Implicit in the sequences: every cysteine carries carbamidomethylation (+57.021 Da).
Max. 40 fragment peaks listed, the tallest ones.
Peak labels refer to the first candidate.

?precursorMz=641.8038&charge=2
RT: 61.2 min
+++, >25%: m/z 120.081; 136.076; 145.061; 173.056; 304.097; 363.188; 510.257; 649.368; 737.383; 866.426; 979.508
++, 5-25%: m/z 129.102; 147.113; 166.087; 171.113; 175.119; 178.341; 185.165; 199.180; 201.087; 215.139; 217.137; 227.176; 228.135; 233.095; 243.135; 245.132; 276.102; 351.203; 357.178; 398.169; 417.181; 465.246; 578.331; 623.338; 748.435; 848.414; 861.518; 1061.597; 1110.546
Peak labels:
y1 147.113
y3 363.188
y4 510.257
y5 623.338
y6 737.383
y7 866.426
y8 979.508
y9 1110.546
b1 173.056
b2 304.097
b3 417.181
y1-H2O 129.102
y7-H2O 848.414
a1 145.061
a2 276.102
internal-LE-CO 215.139
internal-ML-CO 217.137
internal-NL 228.135
internal-LE 243.135
internal-ML 245.132
internal-LEN 357.178
imm(F) 120.081
Proposed peptide: (carb)-EMLENLFSEK
Probability: 0.90
Other candidates: none
Modifications: carbamylation on the N-terminus
Precursor error: +1.5 ppm
Matched intensity: 73%
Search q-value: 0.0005

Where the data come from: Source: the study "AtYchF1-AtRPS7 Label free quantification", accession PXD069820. The sample was sourced from Arabidopsis thaliana. The peptides come from proteins digested with trypsin. Setup: Orbitrap Fusion Lumos, HCD.